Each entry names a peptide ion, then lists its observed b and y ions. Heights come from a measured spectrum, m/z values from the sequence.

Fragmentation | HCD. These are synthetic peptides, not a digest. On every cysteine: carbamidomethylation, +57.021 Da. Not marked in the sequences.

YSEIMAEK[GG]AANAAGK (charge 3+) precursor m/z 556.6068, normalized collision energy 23
147.113 2 y1
204.134 10 y2
251.103 32 b2
275.171 5 y3
346.208 5 y4
380.145 15 b3
422.735 24 y8 2+
460.251 14 y5
487.257 11 y9 2+
493.229 12 b4
522.775 32 y10 2+
531.289 33 y6
533.747 5 b8 2+
569.266 2 b9 2+
588.296 52 y11 2+
602.326 42 y7
604.784 1 b10 2+
624.270 8 b5
644.838 41 y12 2+
695.307 6 b6
697.324 2 b12 2+
709.359 88 y13 2+
732.843 1 b13 2+
752.875 100 y14 2+
824.349 5 b7
844.464 7 y8
973.506 5 y9
1044.543 7 y10
1175.584 3 y11

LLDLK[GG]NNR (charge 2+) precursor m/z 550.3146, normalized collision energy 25
175.119 6 y1
227.175 29 b2
289.162 4 y2
342.202 24 b3
379.717 10 y5 2+
403.205 20 y3
437.230 35 y6 2+
455.286 5 b4
493.773 29 y7 2+
645.343 32 y4
697.424 11 b5
758.427 21 y5
873.454 100 y6
986.538 10 y7

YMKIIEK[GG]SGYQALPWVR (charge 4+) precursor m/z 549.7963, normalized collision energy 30
175.119 4 y1
274.187 2 y2
279.163 19 y4 2+
295.111 2 b2
423.206 3 b3
443.229 2 b10 3+
460.267 6 y3
485.915 1 b11 3+
536.290 7 b4
557.319 100 y4
649.374 6 b5
664.339 2 b10 2+
670.404 4 y5
728.369 4 b11 2+
741.441 4 y6
763.887 8 b12 2+
778.417 4 b6
1020.555 1 b7

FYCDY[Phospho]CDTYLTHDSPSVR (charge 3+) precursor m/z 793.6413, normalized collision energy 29
175.119 15 y1
274.187 3 y2
311.139 31 b2
399.199 21 y7 2+
449.723 13 y8 2+
458.272 20 y4
471.170 14 b3
506.265 11 y9 2+
545.304 45 y5
587.796 5 y10 2+
638.320 23 y11 2+
660.331 37 y6
695.833 15 y12 2+
775.849 31 y13 2+
797.390 36 y7
897.364 29 y14 2+
898.438 50 y8
954.877 73 y15 2+
1011.522 22 y9
1034.892 100 y16 2+
1116.424 8 y17 2+
1174.585 11 y10
1205.332 3 b8
1275.633 5 y11

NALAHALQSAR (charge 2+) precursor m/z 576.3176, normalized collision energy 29
175.119 14 y1
186.087 37 b2
299.171 52 b3
333.188 8 y3
370.208 17 b4
391.717 54 y7 2+
427.236 37 y8 2+
461.247 13 y4
483.778 51 y9 2+
507.267 28 b5
519.296 22 y10 2+
574.331 36 y5
578.305 16 b6
645.368 67 y6
691.389 7 b7
782.427 100 y7
819.447 5 b8
853.464 98 y8
966.548 22 y9

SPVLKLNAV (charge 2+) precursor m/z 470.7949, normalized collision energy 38
118.086 49 y1
185.092 100 b2
189.123 30 y2
284.160 59 b3
303.166 11 y3
397.245 22 b4
416.250 10 y4
427.279 33 y8 2+
525.340 6 b5
544.345 48 y5
638.424 14 b6
657.429 51 y6
752.466 5 b7
756.498 22 y7
823.504 3 b8

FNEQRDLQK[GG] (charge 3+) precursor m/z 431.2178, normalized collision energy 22
195.111 3 y2 2+
251.653 2 y3 2+
261.156 69 y1
262.119 56 b2
338.164 3 b5 2+
387.217 8 y5 2+
389.214 11 y2
391.161 15 b3
395.678 7 b6 2+
451.246 20 y6 2+
452.220 12 b7 2+
515.767 100 y7 2+
572.789 80 y8 2+
617.325 3 y4
790.348 7 b6
903.432 12 b7
1031.490 8 b8